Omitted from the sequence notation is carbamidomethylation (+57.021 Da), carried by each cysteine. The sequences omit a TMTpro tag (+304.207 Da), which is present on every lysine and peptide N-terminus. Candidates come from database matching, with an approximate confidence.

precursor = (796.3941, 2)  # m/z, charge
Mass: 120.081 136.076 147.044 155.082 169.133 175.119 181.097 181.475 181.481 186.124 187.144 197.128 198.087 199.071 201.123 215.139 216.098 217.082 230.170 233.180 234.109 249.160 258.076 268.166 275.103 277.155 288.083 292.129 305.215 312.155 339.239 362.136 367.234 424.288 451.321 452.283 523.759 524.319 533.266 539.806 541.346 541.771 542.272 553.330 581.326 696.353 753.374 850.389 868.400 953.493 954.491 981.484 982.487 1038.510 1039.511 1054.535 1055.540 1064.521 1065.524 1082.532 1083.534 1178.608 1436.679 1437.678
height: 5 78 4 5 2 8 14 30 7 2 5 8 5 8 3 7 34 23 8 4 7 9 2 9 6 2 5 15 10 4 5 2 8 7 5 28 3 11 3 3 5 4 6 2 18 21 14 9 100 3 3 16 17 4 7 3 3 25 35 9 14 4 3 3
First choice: FEDGDLTLYQS
Match probability: 99%
Mods: only the fixed ones | Mass error: -0.1 ppm | Share of listed intensity explained: 67% | Cleavages seen: 8 of 10 | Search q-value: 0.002 | Observed mass: 1590.774 Da | Specificity: one end was not made by the enzyme | Order not shown by the fragments: L8-Y9, Q10-S11
Peak annotations:
  234.109 y2
  452.283 b1
  581.326 b2
  696.353 b3
  753.374 b4
  868.400 b5
  981.484 b6
  1082.532 b7
  216.098 y2-H2O
  217.082 y2-NH3
  850.389 b5-H2O
  1064.521 b7-H2O
  424.288 a1
  553.330 a2
  953.493 a6
  1054.535 a7
  187.144 int. LT-CO
  197.128 int. LT-H2O
  215.139 int. LT
  249.160 int. LY-CO
  277.155 int. LY
  288.083 int. DGD
  292.129 int. YQ
  120.081 imm. F
  136.076 imm. Y
  305.215 cleaved tag
  954.491 a6 M+1
  982.487 b6 M+1
  1055.540 a7 M+1

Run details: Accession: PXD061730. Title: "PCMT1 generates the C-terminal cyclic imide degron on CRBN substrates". Organisms in this study: Homo sapiens and Mus musculus. Conditions of this sample: run type: fraction series; material: hippocampus; tmt channels: wild type and Crbn knockout mice (4 each); fraction: 14. Digested with trypsin. The measurements used Orbitrap Eclipse as the mass spectrometer and HCD for fragmentation.